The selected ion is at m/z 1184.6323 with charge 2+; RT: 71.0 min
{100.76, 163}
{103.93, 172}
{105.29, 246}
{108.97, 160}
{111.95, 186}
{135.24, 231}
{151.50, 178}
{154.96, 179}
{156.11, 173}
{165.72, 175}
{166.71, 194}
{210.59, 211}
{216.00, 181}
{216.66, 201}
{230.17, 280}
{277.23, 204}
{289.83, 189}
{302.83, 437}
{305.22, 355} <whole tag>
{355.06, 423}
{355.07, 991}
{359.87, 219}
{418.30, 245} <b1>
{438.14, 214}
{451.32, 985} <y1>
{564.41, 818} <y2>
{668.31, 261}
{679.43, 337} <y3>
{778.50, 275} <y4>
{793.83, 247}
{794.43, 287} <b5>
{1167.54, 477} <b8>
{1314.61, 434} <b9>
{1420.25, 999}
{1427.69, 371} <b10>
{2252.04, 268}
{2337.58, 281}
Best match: (+304.21)-LSSSDEEDFLYVDIK(+304.21)
Confidence: firm, 99%
Modifications: a TMTpro tag on the N-terminus and a TMTpro tag on K15
Elemental formula: C94[13C]14H168N18[15N]4O36
Theoretical neutral mass: 2367.2343 Da
Precursor error: +6.7 ppm
Share of listed intensity explained: 37%
Bond coverage: 9 of 14
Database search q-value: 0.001
From protein: Murinoglobulin-1 (Mug1, P28665)
Precursor neutral mass: 2367.250 Da

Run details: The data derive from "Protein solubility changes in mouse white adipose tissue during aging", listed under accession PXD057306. organism=Mus musculus. Conditions of this sample: run type: fraction series; material: white adipose tissue; fraction: basic pH reverse phase fraction 26. Digested with trypsin. These are HCD spectra acquired on Q Exactive HF.